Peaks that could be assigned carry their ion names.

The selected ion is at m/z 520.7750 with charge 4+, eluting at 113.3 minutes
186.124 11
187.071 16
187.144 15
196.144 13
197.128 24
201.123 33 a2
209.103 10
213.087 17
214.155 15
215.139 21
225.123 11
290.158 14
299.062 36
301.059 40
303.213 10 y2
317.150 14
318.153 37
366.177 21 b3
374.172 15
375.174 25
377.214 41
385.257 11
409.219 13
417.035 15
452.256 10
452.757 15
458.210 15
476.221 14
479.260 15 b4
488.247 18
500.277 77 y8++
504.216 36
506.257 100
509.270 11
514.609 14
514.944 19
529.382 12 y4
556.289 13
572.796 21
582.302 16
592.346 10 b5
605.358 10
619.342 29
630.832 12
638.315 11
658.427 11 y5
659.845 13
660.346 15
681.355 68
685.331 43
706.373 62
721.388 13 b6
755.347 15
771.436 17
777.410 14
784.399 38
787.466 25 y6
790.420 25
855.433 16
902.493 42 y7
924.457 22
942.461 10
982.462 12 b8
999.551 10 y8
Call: IDHIIEM[+15.9949]NVPDEEIIKR - confident, 99%
Chemical formula: C90H150N24O30S
Theoretical neutral mass: 2079.0670 Da
Precursor mass error: +1.8 ppm
Explained intensity: 20%
From protein: Adenylate kinase (adk, Q8KD69)
Residues: 103-119
Neutral mass: 2079.071 Da
Stretches of unproven order: I1-H3, M7-N8, K16-R17
Looks chimeric with: SLAHFEVASLETTR (3+), giving y3 377.214, b4 409.219, y4 506.257, b5 556.289, y5 619.342, b6 685.331, y6 706.373, y7 777.410, b7 784.399, b8 855.433, b9 942.461

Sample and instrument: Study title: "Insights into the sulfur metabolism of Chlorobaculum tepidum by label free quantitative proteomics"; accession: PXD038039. The sample was obtained from Chlorobaculum tepidum TLS. The sample: material: whole cell lysate; time: 20 hours post incubation. The protein sample was treated with trypsin for digestion. The spectra were recorded with HCD fragmentation.